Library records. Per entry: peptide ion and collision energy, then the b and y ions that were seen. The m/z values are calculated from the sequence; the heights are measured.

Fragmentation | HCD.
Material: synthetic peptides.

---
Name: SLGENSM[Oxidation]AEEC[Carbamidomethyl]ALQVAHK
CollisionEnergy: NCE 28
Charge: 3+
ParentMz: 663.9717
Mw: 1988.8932
peaks:
  147.113: 0.03  # y1
  201.123: 0.26  # b2
  258.145: 0.07  # b3
  284.172: 0.07  # y2
  355.209: 0.11  # y3
  387.187: 0.03  # b4
  454.277: 0.08  # y4
  463.747: 0.02  # y8++
  501.230: 0.02  # b5
  528.269: 0.02  # y9++
  582.336: 0.09  # y5
  592.790: 0.09  # y10++
  628.309: 0.07  # y11++
  695.420: 0.08  # y6
  701.826: 0.08  # y12++
  745.342: 0.17  # y13++
  766.457: 0.08  # y7
  802.364: 0.26  # y14++
  866.885: 0.06  # y15++
  895.396: 1.00  # y16++
  926.488: 0.10  # y8
  935.378: 0.02  # b9
  1055.530: 0.08  # y9
  1184.573: 0.05  # y10
  1255.610: 0.05  # y11

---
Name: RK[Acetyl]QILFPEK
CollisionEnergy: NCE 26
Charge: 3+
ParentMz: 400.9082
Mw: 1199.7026
peaks:
  147.113: 0.15  # y1
  187.108: 0.04  # y3++
  228.140: 0.36  # b3++
  260.642: 0.06  # y4++
  276.155: 0.08  # y2
  284.682: 0.03  # b4++
  327.214: 0.16  # b2
  373.208: 1.00  # y3
  455.272: 0.94  # b3
  520.277: 0.78  # y4
  568.357: 0.89  # b4
  633.361: 0.26  # y5
  681.441: 0.26  # b5
  746.445: 0.03  # y6

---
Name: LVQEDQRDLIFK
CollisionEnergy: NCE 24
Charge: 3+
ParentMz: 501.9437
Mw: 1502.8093
peaks:
  147.113: 0.01  # y1
  213.160: 0.11  # b2
  294.181: 0.03  # y2
  341.218: 0.01  # b3
  460.272: 0.09  # y7++
  517.785: 0.01  # y8++
  582.306: 0.09  # y9++
  585.288: 0.01  # b5
  646.336: 1.00  # y10++
  695.870: 0.25  # y11++

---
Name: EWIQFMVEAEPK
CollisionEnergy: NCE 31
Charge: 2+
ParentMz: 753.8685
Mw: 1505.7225
peaks:
  147.113: 0.06  # y1
  244.166: 0.96  # y2
  316.129: 0.93  # b2
  373.208: 0.10  # y3
  402.202: 0.01  # y7++
  429.213: 0.14  # b3
  444.245: 0.31  # y4
  539.766: 0.01  # y9++
  557.272: 0.04  # b4
  573.288: 0.37  # y5
  672.356: 0.39  # y6
  704.340: 0.05  # b5
  803.397: 0.58  # y7
  835.381: 0.12  # b6
  950.465: 1.00  # y8
  1078.524: 0.75  # y9
  1191.608: 0.42  # y10

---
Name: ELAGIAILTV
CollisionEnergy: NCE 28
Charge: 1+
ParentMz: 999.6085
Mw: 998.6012
peaks:
  219.134: 0.04  # y2
  243.134: 0.04  # b2
  314.171: 0.07  # b3
  332.218: 0.03  # y3
  371.193: 0.19  # b4
  445.302: 0.01  # y4
  484.277: 0.26  # b5
  516.339: 0.02  # y5
  555.314: 1.00  # b6
  668.398: 0.65  # b7
  781.482: 0.13  # b8
  882.529: 0.05  # b9

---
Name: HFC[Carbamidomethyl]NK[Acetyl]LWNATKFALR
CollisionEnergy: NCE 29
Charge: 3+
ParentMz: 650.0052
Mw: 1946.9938
peaks:
  175.119: 0.19  # y1
  285.135: 0.54  # b2
  288.203: 0.06  # y2
  317.705: 0.07  # y5++
  359.240: 0.19  # y3
  365.160: 0.85  # b5++
  368.229: 0.12  # y6++
  403.748: 0.10  # y7++
  421.703: 0.11  # b6++
  460.769: 0.22  # y8++
  506.309: 0.56  # y4
  514.742: 0.30  # b7++
  553.809: 0.27  # y9++
  559.208: 0.06  # b4
  571.764: 0.04  # b8++
  607.282: 0.29  # b9++
  610.351: 0.07  # y10++
  634.404: 0.36  # y5
  695.404: 0.03  # y11++
  729.314: 0.66  # b5
  735.451: 0.62  # y6
  752.425: 0.12  # y12++
  806.488: 0.55  # y7
  832.440: 0.75  # y13++
  842.398: 1.00  # b6
  905.975: 0.61  # y14++
  920.531: 0.84  # y8
  1028.477: 0.17  # b7
  1106.611: 0.55  # y9
  1142.520: 0.08  # b8
  1213.557: 0.09  # b9
  1219.695: 0.14  # y10

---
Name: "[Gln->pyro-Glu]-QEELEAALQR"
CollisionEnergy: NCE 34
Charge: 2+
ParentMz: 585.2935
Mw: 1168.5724
peaks:
  175.119: 0.33  # y1
  241.082: 0.34  # b2
  303.178: 0.14  # y2
  370.124: 0.49  # b3
  416.262: 0.34  # y3
  483.209: 0.19  # b4
  487.299: 0.46  # y4
  558.336: 1.00  # y5
  612.251: 0.13  # b5
  683.288: 0.05  # b6
  687.378: 0.80  # y6
  800.462: 0.18  # y7